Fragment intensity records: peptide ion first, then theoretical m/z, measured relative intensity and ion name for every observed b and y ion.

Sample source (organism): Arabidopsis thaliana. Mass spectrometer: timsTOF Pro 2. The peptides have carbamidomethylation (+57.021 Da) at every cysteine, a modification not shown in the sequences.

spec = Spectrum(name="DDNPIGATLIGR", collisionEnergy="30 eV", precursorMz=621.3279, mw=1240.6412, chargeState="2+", mzs=np.array([231.06,345.10,442.16,555.24,559.36,630.39,687.41,800.50,897.43,897.55]), intensities=np.array([9053,9492,4937,6519,7026,7217,4304,10000,3923,6138]), ion=["b2","b3","b4","b5","y5","y6","y7","y8","b9","y9"])

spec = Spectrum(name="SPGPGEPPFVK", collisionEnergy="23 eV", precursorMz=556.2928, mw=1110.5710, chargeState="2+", mzs=np.array([587.36,716.40,866.40,870.47,927.49,965.47]), intensities=np.array([8560,5835,10000,8032,2122,5454]), ion=["y5","y6","b9","y8","y9","b10"])

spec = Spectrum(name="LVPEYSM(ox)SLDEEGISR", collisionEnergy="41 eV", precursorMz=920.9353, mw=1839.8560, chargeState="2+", mzs=np.array([432.26,805.37,1005.48,1151.53,1152.52,1239.55]), intensities=np.array([7651,10000,7217,7563,4434,6606]), ion=["y4","y7","y9","b10","y10","y11"])

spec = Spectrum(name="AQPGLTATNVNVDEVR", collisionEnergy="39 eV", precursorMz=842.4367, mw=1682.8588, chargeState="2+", mzs=np.array([518.26,568.31,617.33,639.35,731.37,740.39,830.44,944.48,1045.53,1116.56,1217.61,1484.77]), intensities=np.array([7168,3584,6416,10000,2075,4150,4717,5283,3962,7671,1636,3835]), ion=["y4","b6","y5","b7","y6","b8","y7","y8","y9","y10","y11","y14"])

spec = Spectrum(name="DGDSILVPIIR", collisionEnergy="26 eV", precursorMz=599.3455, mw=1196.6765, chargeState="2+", mzs=np.array([488.20,498.34,597.41,710.49,823.58,910.61]), intensities=np.array([9390,8521,4175,9131,10000,6606]), ion=["b5","y4","y5","y6","y7","y8"])

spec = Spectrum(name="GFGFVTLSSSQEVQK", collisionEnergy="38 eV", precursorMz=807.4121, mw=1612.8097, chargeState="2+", mzs=np.array([205.10,503.28,508.26,609.30,718.37,805.41,809.42,892.44,1005.52,1106.57,1205.64,1352.71]), intensities=np.array([10000,6792,5420,7402,6719,7021,5801,8091,4734,6260,3206,3740]), ion=["b2","y4","b5","b6","y6","y7","b8","y8","y9","y10","y11","y12"])

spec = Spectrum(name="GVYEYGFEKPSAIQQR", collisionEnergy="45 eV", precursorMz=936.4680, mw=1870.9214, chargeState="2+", mzs=np.array([449.20,799.44,927.54,945.40,1260.67,1423.73,1697.82]), intensities=np.array([8970,10000,2222,6587,6431,3967,6191]), ion=["b4","y7","y8","b8","y11","y12","b15"])